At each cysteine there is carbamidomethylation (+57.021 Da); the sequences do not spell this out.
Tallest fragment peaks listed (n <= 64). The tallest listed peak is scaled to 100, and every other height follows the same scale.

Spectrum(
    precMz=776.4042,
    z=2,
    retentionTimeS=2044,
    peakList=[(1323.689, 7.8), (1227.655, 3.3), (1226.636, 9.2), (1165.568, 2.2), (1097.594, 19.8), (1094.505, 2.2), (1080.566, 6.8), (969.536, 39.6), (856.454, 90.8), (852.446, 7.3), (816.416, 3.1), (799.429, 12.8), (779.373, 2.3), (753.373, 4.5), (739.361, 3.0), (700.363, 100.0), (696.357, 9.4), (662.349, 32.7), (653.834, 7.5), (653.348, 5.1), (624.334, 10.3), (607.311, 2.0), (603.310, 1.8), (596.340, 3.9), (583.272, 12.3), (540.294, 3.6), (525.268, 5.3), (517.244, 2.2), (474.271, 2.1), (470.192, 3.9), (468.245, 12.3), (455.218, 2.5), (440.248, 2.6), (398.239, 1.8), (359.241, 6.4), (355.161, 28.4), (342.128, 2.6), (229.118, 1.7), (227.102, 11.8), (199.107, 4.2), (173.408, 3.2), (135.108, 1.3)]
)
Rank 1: LDPEQLGVPEDAIR
Assignment confidence: 0.99
Modified residues: none
Chemical formula: C67H110N18O24
Error: -0.1 ppm
Share of listed intensity explained: 94%
Backbone bonds with an ion: 10 of 13
Species: Ferrimicrobium acidiphilum
Measured neutral mass: 1550.794 Da
Specificity: one end was not made by the enzyme
Residues whose order the peaks leave open: L1-D2, A12-R14
Peak annotations:
- 700.36: y6
- 856.45: y8
- 969.54: y9
- 662.35: y12++
- 355.16: int PEQ
- 1097.59: y10
- 799.43: y7
- 583.27: b5
- 468.25: int PEQL
- 227.10: int PE
- 624.33: int PEQLGV
- 696.36: b6
- 1226.64: y11
- 1323.69: y12
- 653.83: y12-NH3++
- 852.45: b8
- 1080.57: y10-NH3
- 359.24: y3
- 525.27: int PEQLG
- 653.35: y12-H2O++
- 753.37: b7
- 199.11: int PE-CO
- 470.19: int DPEQ
- 540.29: y10-H2O++
- 342.13: int DPE
- 455.22: b4
- 474.27: y4
- 603.31: y5
- 398.24: int QLGV
- 229.12: b2

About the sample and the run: Sample from Ferrimicrobium acidiphilum DSM 19497. Experimental condition: strain: DSM 19497; material: cells. The protease here was trypsin. Instrument used: Orbitrap Fusion. Fragmentation used: HCD.